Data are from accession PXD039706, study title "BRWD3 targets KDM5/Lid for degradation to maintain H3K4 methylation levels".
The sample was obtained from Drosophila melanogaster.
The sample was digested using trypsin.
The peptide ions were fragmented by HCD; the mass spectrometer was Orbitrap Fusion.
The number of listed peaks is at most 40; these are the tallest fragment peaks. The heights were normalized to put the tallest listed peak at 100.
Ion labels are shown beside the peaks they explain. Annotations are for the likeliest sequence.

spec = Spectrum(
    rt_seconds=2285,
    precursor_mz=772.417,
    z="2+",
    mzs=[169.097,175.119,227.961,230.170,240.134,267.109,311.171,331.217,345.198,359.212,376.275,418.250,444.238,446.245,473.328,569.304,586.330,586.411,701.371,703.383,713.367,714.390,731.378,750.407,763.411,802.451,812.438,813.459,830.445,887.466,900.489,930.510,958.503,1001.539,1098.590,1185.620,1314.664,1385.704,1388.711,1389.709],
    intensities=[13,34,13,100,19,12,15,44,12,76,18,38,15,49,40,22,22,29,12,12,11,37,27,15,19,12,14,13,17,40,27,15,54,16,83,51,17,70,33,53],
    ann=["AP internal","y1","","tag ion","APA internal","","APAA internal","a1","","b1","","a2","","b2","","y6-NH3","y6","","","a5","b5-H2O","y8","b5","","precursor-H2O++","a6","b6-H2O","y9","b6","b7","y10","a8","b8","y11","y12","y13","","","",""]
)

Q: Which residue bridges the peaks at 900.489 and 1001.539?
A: The gap comes to 101.050. The residue that fits is threonine (T), residue mass 101.048.

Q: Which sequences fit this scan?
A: [TMT6plex]-ESPTSVGAPAAATR
Assignment confidence: 0.99

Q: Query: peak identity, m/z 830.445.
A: Peak at m/z 830.445, assigned b6: the first 6 residues (ESPTSV), charge 1+.

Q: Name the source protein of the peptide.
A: THO complex subunit 2 (tho2, E2QCS8), residues 1263 to 1276.